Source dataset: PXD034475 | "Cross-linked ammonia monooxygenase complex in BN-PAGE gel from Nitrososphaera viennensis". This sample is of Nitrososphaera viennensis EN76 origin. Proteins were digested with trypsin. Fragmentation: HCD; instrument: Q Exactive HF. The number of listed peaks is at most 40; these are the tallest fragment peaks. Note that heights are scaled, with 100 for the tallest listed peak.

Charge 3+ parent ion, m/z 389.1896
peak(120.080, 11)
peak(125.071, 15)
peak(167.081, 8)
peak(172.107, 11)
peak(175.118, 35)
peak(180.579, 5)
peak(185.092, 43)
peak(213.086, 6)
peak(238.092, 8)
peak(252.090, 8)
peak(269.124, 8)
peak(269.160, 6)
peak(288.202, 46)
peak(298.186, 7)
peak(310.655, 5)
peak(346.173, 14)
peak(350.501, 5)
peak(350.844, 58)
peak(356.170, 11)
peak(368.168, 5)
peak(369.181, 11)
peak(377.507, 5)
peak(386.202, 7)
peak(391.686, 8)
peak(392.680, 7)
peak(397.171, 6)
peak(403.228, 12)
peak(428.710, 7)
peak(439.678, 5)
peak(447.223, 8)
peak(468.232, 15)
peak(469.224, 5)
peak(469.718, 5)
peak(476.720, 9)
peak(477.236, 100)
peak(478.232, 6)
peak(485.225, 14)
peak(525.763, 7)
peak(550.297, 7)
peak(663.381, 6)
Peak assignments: no ion series assigned
Peptide: none found
Precursor neutral mass: 1164.547 Da